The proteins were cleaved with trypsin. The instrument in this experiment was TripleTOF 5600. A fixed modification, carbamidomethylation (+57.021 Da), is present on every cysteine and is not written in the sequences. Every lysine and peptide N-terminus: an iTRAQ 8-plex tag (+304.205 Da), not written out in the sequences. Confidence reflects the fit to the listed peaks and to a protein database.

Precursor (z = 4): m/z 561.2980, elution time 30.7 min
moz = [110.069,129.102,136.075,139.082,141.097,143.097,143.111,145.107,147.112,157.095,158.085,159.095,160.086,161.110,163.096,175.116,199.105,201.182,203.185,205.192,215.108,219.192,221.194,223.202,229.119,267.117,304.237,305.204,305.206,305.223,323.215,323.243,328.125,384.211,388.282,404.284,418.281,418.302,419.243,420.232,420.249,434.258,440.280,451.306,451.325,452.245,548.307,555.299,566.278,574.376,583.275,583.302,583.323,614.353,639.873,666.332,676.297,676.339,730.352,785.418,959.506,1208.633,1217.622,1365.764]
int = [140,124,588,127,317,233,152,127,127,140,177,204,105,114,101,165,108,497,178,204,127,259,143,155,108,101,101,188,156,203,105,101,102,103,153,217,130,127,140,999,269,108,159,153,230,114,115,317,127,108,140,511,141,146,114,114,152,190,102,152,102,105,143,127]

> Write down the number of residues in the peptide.
The peptide is 14 residues long.

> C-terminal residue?
The residue is arginine (R).

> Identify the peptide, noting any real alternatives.
DYM(+15.99)FSGLKDETVGR
Assignment confidence: 0.98
Next best: none in contention

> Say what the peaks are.
420.232 is b1+; 136.075 is imm. Y; 583.302 is b2+; 555.299 is a2+; 676.339 is y6+; 175.116 is y1+; 1365.764 is y10+; 639.873 is y9++; 730.352 is b3+

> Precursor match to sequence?
The expected m/z is 561.2963, making the error +3.0 ppm.